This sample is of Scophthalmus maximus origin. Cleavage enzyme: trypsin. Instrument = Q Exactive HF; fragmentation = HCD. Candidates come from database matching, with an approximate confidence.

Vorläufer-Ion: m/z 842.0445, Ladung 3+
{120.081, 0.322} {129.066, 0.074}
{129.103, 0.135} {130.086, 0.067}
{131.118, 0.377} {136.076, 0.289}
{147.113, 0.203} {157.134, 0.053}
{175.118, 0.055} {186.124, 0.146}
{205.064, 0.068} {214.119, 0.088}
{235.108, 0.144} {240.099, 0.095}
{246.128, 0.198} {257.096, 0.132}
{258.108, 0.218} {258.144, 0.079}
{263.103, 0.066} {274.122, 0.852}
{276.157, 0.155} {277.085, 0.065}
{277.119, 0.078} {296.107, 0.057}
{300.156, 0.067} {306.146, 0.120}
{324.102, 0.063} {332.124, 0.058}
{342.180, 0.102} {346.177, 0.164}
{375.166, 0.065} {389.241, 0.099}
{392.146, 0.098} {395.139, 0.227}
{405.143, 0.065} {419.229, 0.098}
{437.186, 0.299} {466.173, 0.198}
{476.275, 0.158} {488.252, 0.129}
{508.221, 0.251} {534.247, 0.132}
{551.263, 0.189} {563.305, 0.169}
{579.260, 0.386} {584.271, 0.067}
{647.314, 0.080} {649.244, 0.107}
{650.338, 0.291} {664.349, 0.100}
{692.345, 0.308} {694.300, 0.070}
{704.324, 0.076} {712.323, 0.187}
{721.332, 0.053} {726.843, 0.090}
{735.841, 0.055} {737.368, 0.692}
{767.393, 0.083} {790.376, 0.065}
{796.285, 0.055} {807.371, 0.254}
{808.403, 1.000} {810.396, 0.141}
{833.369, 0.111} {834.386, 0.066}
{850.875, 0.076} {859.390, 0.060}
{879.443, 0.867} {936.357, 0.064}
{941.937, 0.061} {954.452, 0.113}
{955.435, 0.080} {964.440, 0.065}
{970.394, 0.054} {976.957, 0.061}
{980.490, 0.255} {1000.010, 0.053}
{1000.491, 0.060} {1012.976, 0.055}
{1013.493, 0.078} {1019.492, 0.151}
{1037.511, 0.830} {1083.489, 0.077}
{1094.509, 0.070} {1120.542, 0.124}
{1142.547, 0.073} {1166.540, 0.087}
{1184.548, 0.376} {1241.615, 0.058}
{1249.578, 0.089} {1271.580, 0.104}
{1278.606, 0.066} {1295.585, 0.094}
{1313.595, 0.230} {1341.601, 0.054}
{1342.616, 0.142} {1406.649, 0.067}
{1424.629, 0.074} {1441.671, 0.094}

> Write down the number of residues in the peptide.
Residues: 23.

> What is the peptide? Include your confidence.
LC(cam)YAALDFEQEM(ox)GTAASSSSLEK
Est. probability: 0.99

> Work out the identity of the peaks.
120.08 immonium F | 129.10 y1-H2O | 130.09 y1-NH3 | 136.08 immonium Y | 147.11 y1 | 205.06 int. M(ox)G | 235.11 int. YA | 240.10 int. EQ-H2O | 246.13 a2 | 258.11 int. EQ | 258.14 y2-H2O | 263.10 int. DF | 274.12 b2 | 276.16 y2 | 277.09 int. EM(ox) | 277.12 int. FE | 296.11 int. C(cam)Y-CO | 300.16 int. ALD | 306.15 int. YAA | 324.10 int. C(cam)Y | 389.24 y3 | 392.15 int. DFE | 395.14 int. C(cam)YA | 405.14 int. QEM(ox) | 419.23 int. YAAL | 437.19 b3 | 466.17 int. C(cam)YAA | 476.28 y4 | 508.22 b4 | 551.26 a5 | 563.31 y5 | 579.26 b5 | 584.27 y12-NH3++ | 650.34 y6 | 664.35 a6 | 692.35 b6 | 712.32 y14-H2O++ | 721.33 y14++ | 737.37 y7 | 807.37 b7 | 808.40 y8 | 850.88 y16-NH3++ | 859.39 y16++ | 879.44 y9 | 954.45 b8 | 964.44 y18-H2O++ | 980.49 y10 | 1019.49 y11-H2O | 1037.51 y11 | 1083.49 b9 | 1166.54 y12-H2O | 1184.55 y12 | 1295.59 y13-H2O | 1313.60 y13 | 1424.63 y14-NH3